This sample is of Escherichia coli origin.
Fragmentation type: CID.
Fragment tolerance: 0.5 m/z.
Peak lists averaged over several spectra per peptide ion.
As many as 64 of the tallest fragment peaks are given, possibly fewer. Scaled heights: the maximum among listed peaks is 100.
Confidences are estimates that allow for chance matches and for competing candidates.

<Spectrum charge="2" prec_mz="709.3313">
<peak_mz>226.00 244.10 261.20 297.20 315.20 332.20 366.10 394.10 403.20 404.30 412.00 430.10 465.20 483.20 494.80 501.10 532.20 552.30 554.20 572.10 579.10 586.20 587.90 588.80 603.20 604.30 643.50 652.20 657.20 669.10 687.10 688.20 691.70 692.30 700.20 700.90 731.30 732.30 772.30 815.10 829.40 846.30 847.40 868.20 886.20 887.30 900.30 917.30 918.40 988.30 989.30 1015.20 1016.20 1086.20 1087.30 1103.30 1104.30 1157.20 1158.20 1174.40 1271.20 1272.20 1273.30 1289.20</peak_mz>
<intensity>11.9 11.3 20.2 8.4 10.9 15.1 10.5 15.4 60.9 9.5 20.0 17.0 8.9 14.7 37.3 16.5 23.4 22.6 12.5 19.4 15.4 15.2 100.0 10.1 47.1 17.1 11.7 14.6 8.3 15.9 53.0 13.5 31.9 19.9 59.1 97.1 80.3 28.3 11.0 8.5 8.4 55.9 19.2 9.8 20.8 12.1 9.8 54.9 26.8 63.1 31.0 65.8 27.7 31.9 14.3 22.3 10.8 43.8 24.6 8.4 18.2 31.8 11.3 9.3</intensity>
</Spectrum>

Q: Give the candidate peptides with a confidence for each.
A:
#1 GGEADAADKAEAANK: 0.99

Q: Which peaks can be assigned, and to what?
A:
261.20,y2
332.20,y3
403.20,y4
532.20,y5
603.20,y6
731.30,y7
366.10,y7^2
846.30,y8
917.30,y9
988.30,y10
494.80,y10^2
1103.30,y11
552.30,y11^2
1174.40,y12
587.90,y12^2
652.20,y13^2
430.10,b5
501.10,b6
572.10,b7
687.10,b8
815.10,b9
886.20,b10
1015.20,b11
1086.20,b12
1157.20,b13
1271.20,b14
586.20,y6-NH3
900.30,y9-NH3
226.00,b3-H2O
412.00,b5-H2O
554.20,b7-H2O
669.10,b8-H2O
868.20,b10-H2O
244.10,b3 or y2-NH3
315.20,b4 or y3-NH3
700.20,precursor-H2O^2
404.30,y4 iso1
604.30,y6 iso1
688.20,b8 iso1
732.30,y7 iso1
847.40,y8 iso1
887.30,b10 iso1
918.40,y9 iso1
989.30,y10 iso1
1016.20,b11 iso1
1087.30,b12 iso1
1104.30,y11 iso1
1158.20,b13 iso1

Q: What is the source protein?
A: Fumarate reductase flavoprotein subunit (frdA, P00363), residues 582 to 596.

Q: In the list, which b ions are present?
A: b5, b6, b7, b8, b9, b10, b11, b12, b13 and b14.

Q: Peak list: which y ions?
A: y2, y3, y4, y5, y6, y7, y8, y9, y10, y11, y12 and y13.